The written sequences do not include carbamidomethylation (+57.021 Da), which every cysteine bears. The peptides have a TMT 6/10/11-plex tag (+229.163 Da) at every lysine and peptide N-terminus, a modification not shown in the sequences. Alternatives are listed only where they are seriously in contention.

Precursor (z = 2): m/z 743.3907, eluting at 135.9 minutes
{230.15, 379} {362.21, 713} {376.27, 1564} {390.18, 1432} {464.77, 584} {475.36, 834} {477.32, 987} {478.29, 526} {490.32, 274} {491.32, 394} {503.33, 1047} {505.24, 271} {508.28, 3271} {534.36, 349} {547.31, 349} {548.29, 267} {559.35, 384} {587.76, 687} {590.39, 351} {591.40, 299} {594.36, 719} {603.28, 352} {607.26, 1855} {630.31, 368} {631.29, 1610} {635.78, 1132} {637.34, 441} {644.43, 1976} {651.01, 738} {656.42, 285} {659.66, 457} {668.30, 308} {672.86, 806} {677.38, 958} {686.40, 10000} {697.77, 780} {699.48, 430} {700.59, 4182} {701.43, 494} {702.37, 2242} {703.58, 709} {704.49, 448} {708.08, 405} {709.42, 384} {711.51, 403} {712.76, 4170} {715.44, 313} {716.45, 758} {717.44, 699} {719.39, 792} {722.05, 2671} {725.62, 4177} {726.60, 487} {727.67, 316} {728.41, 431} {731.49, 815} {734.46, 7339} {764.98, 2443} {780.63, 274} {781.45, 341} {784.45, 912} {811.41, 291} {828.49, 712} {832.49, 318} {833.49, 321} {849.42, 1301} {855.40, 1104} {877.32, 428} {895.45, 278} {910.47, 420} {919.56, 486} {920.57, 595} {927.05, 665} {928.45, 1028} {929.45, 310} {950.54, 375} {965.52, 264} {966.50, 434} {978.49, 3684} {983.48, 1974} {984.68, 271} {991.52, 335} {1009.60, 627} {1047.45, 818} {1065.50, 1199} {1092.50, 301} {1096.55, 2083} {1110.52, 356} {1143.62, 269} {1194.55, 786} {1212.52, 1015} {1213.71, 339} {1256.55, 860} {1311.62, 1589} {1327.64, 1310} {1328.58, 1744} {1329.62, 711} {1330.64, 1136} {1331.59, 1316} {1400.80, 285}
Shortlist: {"CIQAFESFVR": "99%"}
Mods: only the fixed ones
Molecular formula: C64[13C]4H105N16[15N]O18S
Precursor error: +1.3 ppm
Backbone bonds with an ion: 9 of 9
Protein match: Cullin-associated NEDD8-dissociated protein 1 (CAND1, Q86VP6)
Location: 275-284
Peptide ends: one end was not made by the enzyme
Residues the ladder does not order: none
Labelled peaks: a1 (362.21); b1 (390.18); a2 (475.36); y4-H2O (490.32); y4-NH3 (491.32); b2 (503.33); y4 (508.28); a3 (603.28); b3 (631.29); y5 (637.34); b4 (702.37); p-H2O++ (734.46); y6 (784.45); b5-NH3 (832.49); b5 (849.42); y7 (855.40); y8-H2O (965.52); y8-NH3 (966.50); b6 (978.49); y8 (983.48); y8 M+1 (984.68); b7-H2O (1047.45); b7 (1065.50); y9 (1096.55); b8-H2O (1194.55); b8 (1212.52); b8 M+1 (1213.71); b9 (1311.62)

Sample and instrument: The specimen is from Homo sapiens. Recorded for this sample: run type: fraction series; strain: Jurkat; material: cells; health: T-cell acute lymphoblastic leukemia cell line; time: 4 hours; tmt channels: vehicle (DMSO) x3, ALV1 1 µM, ALV2 1 µM; fraction: 4. Enzyme used for proteolysis: trypsin. The instrument in this experiment was Orbitrap Fusion Lumos; ions were fragmented by CID. Fragment tolerance: 0.5 m/z.